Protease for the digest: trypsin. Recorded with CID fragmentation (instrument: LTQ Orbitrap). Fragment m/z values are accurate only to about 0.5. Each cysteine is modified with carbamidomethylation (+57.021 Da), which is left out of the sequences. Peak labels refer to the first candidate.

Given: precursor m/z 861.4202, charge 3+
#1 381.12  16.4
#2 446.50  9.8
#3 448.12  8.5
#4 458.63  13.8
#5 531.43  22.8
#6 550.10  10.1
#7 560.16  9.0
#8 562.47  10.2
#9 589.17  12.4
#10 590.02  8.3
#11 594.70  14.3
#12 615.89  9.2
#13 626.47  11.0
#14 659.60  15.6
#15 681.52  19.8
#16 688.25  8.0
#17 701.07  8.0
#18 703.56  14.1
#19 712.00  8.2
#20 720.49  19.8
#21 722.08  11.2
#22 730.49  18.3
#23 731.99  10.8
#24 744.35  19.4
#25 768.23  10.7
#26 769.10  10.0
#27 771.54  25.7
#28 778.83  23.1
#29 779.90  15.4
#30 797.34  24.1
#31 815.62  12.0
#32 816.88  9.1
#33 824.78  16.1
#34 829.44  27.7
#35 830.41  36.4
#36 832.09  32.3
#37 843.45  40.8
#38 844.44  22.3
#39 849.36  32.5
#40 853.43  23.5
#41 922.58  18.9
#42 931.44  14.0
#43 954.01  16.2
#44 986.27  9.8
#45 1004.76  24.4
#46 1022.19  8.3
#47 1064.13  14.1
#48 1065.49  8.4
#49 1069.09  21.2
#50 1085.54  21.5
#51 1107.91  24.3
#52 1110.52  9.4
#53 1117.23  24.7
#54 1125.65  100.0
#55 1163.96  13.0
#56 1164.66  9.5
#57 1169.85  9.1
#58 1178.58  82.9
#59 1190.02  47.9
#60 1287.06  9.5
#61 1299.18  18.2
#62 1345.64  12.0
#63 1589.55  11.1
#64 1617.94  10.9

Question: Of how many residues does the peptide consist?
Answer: Peptide length = 25 residues.

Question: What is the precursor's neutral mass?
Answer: 2581.239 Da, i.e. (m/z − 1.00728) × 3.

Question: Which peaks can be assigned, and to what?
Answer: y(4) = 446.50, y(8) = 922.58, y(12) = 1164.66, y(23)++ = 1178.58, b(11)++ = 615.89, b(12)++ +S = 659.60, b(22)++ = 1125.65, b(23)++ +E = 1190.02, b(6)-NH3 = 688.25, b(7)-H2O = 744.35, b(13)-H2O++ = 701.07

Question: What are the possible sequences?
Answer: ILGYEEGMSHISTGGGASLEFLEGK (almost certain, 99%)

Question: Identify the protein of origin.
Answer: Phosphoglycerate kinase (pgk, A0ABY6HHH0, Acetobacterium wieringae), residues 361 to 385.

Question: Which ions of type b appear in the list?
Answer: b11, b12, b22 and b23.

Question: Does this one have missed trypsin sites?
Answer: None.

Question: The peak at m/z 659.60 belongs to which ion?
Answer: You are looking at b(12)++ at m/z 659.60, which corresponds to the first 12 residues (ILGYEEGMSHIS), charge 2+.